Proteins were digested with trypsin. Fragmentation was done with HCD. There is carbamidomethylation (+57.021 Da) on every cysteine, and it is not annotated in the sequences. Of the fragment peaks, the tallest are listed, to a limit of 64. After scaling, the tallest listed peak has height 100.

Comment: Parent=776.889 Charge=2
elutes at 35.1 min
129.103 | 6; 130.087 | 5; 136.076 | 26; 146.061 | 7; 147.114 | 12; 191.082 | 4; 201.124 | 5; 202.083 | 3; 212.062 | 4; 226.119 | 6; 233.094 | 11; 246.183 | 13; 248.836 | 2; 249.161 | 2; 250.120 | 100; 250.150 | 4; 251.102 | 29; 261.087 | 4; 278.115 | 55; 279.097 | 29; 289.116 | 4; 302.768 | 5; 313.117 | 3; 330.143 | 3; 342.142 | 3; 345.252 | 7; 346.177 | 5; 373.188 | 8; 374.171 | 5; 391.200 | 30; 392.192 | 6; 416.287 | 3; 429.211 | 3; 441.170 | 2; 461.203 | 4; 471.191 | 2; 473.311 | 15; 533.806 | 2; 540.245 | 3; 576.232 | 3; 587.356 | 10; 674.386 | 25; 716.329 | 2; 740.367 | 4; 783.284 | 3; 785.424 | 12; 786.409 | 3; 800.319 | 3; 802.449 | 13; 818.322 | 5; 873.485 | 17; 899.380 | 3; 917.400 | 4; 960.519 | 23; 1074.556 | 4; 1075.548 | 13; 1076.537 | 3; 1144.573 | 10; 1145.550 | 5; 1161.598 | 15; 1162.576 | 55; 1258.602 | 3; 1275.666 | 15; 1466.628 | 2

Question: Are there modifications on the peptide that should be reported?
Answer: Yes, the peptide carries deamidation on N5.

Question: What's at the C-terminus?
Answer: Lysine, symbol K.

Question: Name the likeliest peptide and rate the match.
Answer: NYISN[Deamidated]SAQSNGAVVK (fairly confident, 95%)

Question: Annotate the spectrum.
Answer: 147.11: y1, 246.18: y2, 345.25: y3, 416.29: y4, 473.31: y5, 587.36: y6, 674.39: y7, 802.45: y8, 873.49: y9, 960.52: y10, 1075.55: y11, 1162.58: y12, 1275.67: y13, 278.12: b2, 391.20: b3, 129.10: y1-H2O, 130.09: y1-NH3, 785.42: y8-NH3, 1144.57: y12-H2O, 1145.55: y12-NH3, 261.09: b2-NH3, 373.19: b3-H2O, 374.17: b3-NH3, 461.20: b4-NH3, 576.23: b5-NH3, 250.12: a2, 201.12: int IS, 202.08: int SN, 330.14: int QSN, 136.08: imm(Y)

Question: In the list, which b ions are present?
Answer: b2 and b3.

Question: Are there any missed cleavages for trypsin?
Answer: Missed cleavages: none.

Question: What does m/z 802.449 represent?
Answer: m/z 802.449 is y8: the last 8 residues (QSNGAVVK), charge 1+.

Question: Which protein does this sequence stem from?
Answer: Neurexin-1 (Nrxn1, Q9CS84, Mus musculus), residues 1477 to 1491; it is shared, with other genes numbering 5.